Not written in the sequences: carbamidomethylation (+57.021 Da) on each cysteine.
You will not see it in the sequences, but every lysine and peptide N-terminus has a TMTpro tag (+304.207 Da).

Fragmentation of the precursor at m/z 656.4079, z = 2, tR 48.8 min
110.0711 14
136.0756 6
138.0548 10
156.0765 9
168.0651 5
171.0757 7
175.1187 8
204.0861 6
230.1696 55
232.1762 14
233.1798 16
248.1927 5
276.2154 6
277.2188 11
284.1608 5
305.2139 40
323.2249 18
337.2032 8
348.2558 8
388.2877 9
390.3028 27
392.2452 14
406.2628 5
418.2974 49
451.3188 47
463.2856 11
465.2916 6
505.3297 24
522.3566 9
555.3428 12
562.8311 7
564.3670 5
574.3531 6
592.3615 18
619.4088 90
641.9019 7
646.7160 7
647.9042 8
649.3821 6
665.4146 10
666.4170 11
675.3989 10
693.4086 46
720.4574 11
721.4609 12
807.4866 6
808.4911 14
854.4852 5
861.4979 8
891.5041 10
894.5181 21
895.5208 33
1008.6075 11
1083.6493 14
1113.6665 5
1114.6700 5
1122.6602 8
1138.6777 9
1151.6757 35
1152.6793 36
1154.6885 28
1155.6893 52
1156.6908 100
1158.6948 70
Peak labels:
cleaved tag	305.2139
a(1)	390.3028
b(1)	418.2974
y(1)	451.3188
b(2)	505.3297
y(2)	522.3566
a(3)	564.3670
b(3)-H2O	574.3531
b(3)	592.3615
y(3)	619.4088
a(4)	665.4146
b(4)-H2O	675.3989
b(4)	693.4086
y(4)	720.4574
y(5)	807.4866
b(6)	861.4979
y(6)	894.5181
First choice: ISSTPAK (prob. 99%)
Modifications: only the fixed ones
Precursor error: -3.2 ppm
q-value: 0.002
Protein match: Basement membrane-specific heparan sulfate proteoglycan core protein (HSPG2, P98160)
Residues: 3149-3155
Protein's organism: Homo sapiens
Observed mass: 1310.801 Da
Order taken from the database: none

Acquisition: Species sampled: Homo sapiens. Protease: trypsin. Instrument: Orbitrap Exploris 480 (fragmentation by HCD).